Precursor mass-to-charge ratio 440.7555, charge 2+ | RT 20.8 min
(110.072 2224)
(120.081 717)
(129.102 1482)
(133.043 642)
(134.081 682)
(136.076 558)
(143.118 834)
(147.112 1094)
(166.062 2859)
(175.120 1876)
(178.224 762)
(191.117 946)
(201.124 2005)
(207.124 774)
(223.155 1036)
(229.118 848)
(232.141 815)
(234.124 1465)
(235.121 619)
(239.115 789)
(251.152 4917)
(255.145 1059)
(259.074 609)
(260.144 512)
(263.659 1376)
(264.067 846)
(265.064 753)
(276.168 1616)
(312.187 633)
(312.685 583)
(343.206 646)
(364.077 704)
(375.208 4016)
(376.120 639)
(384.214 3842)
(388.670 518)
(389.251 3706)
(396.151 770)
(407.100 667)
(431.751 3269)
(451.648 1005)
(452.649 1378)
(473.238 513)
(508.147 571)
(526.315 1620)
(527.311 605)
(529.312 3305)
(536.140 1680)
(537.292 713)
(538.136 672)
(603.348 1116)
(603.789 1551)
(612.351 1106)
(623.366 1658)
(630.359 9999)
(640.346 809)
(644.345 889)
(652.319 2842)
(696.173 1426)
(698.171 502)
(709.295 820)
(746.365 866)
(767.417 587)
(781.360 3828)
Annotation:
110.072 → Imm-H
175.120 → y1
223.155 → a2
251.152 → b2
255.145 → y2-NH3
375.208 → y7-H2O++
384.214 → y7++
431.751 → precursor-H2O++
529.312 → y5
612.351 → y6-H2O
630.359 → y6
767.417 → y7
Possible sequences: {"IHTSVAPR": 0.98}
Mods: none
Theoretical neutral mass: 879.4926 Da
Precursor error: +4.3 ppm
Intensity explained: 39%
Backbone bonds with an ion: 4 of 7
Precursor neutral mass: 879.496 Da

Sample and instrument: Cleavage enzyme: trypsin. Fragmentation: HCD; instrument: Orbitrap Fusion Lumos.